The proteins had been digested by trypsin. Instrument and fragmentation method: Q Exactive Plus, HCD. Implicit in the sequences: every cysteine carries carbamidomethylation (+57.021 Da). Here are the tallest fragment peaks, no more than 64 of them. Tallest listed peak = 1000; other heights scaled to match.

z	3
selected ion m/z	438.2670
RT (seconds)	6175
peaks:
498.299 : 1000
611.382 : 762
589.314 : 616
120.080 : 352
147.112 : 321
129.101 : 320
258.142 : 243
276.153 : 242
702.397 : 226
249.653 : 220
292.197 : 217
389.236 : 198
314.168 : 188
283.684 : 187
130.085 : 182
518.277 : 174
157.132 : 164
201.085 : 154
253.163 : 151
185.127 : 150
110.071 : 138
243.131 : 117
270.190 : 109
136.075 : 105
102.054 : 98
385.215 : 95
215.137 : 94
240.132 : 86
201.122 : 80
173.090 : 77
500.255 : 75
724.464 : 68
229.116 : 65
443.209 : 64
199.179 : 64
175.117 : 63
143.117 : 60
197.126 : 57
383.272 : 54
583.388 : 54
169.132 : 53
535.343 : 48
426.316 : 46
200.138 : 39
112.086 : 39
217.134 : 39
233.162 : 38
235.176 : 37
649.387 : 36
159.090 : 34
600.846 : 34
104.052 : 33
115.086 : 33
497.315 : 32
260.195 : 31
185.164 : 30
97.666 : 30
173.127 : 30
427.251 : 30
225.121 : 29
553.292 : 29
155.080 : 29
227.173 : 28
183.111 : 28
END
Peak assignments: 498.299 (b4), 611.382 (b5), 589.314 (y5), 147.112 (y1), 129.101 (y1-H2O), 258.142 (y2-H2O), 276.153 (y2), 702.397 (y6), 249.653 (b4^2), 389.236 (y3), 314.168 (int LAE), 130.085 (y1-NH3), 518.277 (y4), 157.132 (int LA-CO), 201.085 (int AE), 253.163 (b2-NH3), 185.127 (int LA), 243.131 (int EI), 270.190 (b2), 102.054 (E immonium), 385.215 (int RLD), 215.137 (int EI-CO), 201.122 (int LD-CO), 173.090 (int AE-CO), 724.464 (b6), 229.116 (int LD), 443.209 (int AEIE), 199.179 (int IL-CO), 383.272 (b3), 583.388 (a5), 112.086 (R-NH3 immonium), 427.251 (int ILAE), 225.121 (int EI-H2O), 227.173 (int IL)
Possible sequences:
1. LRLDILAEIEK - 0.99
Modifications: none; Molecular formula: C59H105N15O18; Calculated mass: 1311.7762 Da; Precursor mass error: +2.3 ppm; Share of listed intensity explained: 76%; Backbone bonds with an ion: 9 of 10